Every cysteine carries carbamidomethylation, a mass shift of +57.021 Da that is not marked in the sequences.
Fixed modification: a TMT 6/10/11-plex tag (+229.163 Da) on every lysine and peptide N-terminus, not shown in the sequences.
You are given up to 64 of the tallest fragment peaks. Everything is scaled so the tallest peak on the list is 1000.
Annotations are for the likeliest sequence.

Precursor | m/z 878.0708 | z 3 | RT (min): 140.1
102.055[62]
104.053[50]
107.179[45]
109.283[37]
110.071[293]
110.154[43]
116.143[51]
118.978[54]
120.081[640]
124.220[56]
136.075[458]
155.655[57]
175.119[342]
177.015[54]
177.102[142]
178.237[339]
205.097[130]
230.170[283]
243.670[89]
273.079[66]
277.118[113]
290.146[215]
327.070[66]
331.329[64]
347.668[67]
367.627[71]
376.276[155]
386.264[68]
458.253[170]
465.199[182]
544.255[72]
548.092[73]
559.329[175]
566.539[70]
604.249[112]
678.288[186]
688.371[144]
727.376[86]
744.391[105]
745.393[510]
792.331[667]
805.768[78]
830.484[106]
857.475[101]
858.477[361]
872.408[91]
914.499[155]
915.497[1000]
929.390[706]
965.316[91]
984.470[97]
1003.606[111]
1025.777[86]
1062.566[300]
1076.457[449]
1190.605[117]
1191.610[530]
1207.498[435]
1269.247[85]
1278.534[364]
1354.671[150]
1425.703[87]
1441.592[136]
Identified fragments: 102.055 -> imm. E, 104.053 -> imm. M, 110.071 -> imm. H, 120.081 -> imm. F, 136.075 -> imm. Y, 175.119 -> y1, 177.102 -> internal-GF-CO, 205.097 -> internal-GF, 230.170 -> cleaved tag, 277.118 -> internal-FE, 290.146 -> y2, 465.199 -> y7^2, 559.329 -> b3, 604.249 -> y9^2, 678.288 -> y5, 688.371 -> b4, 727.376 -> b5-H2O, 745.393 -> b5, 792.331 -> y6, 830.484 -> a6, 858.477 -> b6, 915.497 -> b7, 929.390 -> y7, 1062.566 -> b8, 1076.457 -> y8, 1191.610 -> b9, 1207.498 -> y9, 1278.534 -> y10, 1354.671 -> b10, 1425.703 -> b11, 1441.592 -> y11
Match: SLEEGLGFEYAMFHNCVEDR 99%
Modified residues: only the fixed ones; Molecular formula: C112[13C]4H171N28[15N]O37S2; Calculated monoisotopic mass: 2631.1937 Da; Error: -1.2 ppm; Intensity explained: 77%; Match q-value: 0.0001; Source protein: Acyl-coenzyme A thioesterase THEM4 (THEM4, A0ABI7ZE61); Location: 173-192; Protein's organism: Felis catus; Measured neutral mass: 2631.191 Da; Order not shown by the fragments: S1-E3, C16-E18

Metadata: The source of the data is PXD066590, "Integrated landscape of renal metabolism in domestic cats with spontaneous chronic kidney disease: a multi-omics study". Sample species: Felis catus. Sample conditions: material: kidney medulla. Digest: trypsin. Analysis was carried out on Orbitrap Fusion Lumos.